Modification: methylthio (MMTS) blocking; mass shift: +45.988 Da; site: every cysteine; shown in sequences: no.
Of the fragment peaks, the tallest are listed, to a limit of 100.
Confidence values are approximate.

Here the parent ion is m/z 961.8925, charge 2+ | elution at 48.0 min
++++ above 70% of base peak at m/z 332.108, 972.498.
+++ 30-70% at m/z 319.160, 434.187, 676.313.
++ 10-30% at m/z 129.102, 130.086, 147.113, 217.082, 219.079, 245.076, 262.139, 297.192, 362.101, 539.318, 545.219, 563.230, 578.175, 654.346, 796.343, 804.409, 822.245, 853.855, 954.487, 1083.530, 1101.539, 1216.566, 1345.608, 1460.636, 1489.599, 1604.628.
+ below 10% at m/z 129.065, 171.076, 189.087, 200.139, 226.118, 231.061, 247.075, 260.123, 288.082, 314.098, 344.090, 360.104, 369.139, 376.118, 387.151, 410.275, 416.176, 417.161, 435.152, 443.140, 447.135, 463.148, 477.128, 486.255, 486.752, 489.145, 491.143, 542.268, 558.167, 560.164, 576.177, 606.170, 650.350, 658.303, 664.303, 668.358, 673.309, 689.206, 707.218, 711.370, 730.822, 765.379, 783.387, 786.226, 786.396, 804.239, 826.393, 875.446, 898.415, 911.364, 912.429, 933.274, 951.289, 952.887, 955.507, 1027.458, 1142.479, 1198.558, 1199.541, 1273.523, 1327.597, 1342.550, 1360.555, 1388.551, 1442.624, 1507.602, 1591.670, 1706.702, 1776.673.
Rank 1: TDDMDEDEPAKLEN(deam)GDK, almost certain, 99%
Modifications: deamidation on N14
Theoretical neutral mass: 1921.7735 Da
Backbone bonds with an ion: 16 of 16
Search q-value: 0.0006
Neutral mass: 1921.770 Da
Stretches of unproven order: none
Assigned peaks:
* 129.102 = y1-H2O
* 130.086 = y1-NH3
* 147.113 = y1
* 189.087 = a2
* 200.139 = int(AK)
* 217.082 = b2
* 219.079 = int(DM-CO)
* 231.061 = int(DD)
* 245.076 = int(DE)
* 247.075 = int(DM)
* 262.139 = y2
* 288.082 = int(N(deam)GD)
* 297.192 = int(PAK)
* 314.098 = b3-H2O
* 319.160 = y3
* 332.108 = b3
* 360.104 = int(DED)
* 362.101 = int(DDM)
* 376.118 = int(MDE)
* 410.275 = int(PAKL)
* 416.176 = y4-H2O
* 417.161 = y4-NH3
* 434.187 = y4
* 435.152 = a4
* 463.148 = b4
* 477.128 = int(DDMD)
* 486.255 = int(KLEN(deam))
* 486.752 = y9(2+)
* 489.145 = int(DEDE)
* 491.143 = int(DMDE)
* 539.318 = int(PAKLE)
* 542.268 = y10-H2O(2+)
* 545.219 = y5-H2O
* 560.164 = b5-H2O
* 563.230 = y5
* 578.175 = b5
* 654.346 = int(PAKLEN(deam))
* 658.303 = y6-H2O
* 664.303 = y12-H2O(2+)
* 673.309 = y12(2+)
* 676.313 = y6
* 689.206 = b6-H2O
* 707.218 = b6
* 730.822 = y13(2+)
* 786.396 = y7-H2O
* 796.343 = y14(2+)
* 804.239 = b7-H2O
* 804.409 = y7
* 822.245 = b7
* 853.855 = y15(2+)
* 875.446 = y8
* 911.364 = y16(2+)
* 933.274 = b8-H2O
* 951.289 = b8
* 952.887 = precursor-H2O(2+)
* 954.487 = y9-H2O
* 972.498 = y9
* 1083.530 = y10-H2O
* 1101.539 = y10
* 1198.558 = y11-H2O
* 1199.541 = y11-NH3
* 1216.566 = y11
* 1327.597 = y12-H2O
* 1342.550 = b12-H2O
* 1345.608 = y12
* 1360.555 = b12
* 1442.624 = y13-H2O
* 1460.636 = y13
* 1489.599 = b13
* 1591.670 = y14
* 1604.628 = b14
* 1706.702 = y15
* 1776.673 = b16

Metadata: Taxon: Marchantia polymorpha. Digestion of the proteins employed trypsin. Fragmentation was carried out by HCD, with Orbitrap Exploris 480 as the instrument.